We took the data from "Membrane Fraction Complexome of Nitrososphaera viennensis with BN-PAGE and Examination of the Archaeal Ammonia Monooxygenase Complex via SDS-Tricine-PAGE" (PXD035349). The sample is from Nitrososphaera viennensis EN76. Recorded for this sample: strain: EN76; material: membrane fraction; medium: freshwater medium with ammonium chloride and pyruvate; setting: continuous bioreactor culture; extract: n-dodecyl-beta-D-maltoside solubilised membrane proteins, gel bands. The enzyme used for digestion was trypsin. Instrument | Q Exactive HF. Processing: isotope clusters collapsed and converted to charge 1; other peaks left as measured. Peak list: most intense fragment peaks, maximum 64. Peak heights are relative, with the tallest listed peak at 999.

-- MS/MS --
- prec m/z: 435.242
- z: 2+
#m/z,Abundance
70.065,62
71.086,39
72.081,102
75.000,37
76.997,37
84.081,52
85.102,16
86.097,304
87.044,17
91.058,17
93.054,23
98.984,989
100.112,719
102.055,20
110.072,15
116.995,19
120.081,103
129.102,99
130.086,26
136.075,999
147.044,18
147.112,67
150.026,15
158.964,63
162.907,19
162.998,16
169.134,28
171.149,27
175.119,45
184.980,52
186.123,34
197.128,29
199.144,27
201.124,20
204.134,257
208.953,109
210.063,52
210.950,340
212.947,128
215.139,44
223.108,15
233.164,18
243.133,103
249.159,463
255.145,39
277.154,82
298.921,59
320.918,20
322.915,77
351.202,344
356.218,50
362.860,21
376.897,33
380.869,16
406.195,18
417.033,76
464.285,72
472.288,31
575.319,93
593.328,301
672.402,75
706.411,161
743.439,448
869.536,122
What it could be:
- YLEIFGK - 0.99
PTMs: none
Matched intensity: 47%
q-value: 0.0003
Precursor neutral mass: 868.469 Da
Residues the ladder does not order: none
Assignments:
- 136.075: Y immonium
- 249.159: a(2)
- 351.202: y(3)
- 86.097: L/I immonium
- 593.328: y(5)
- 204.134: y(2)
- 706.411: y(6)
- 243.133: int LE
- 120.081: F immonium
- 129.102: y(1)-H2O
- 575.319: y(5)-H2O
- 277.154: b(2)
- 464.285: y(4)
- 147.112: y(1)
- 84.081: K-NH3 immonium
- 356.218: int LEI
- 215.139: int LE-CO
- 186.123: y(2)-H2O
- 130.086: y(1)-NH3
- 102.055: E immonium
- 406.195: b(3)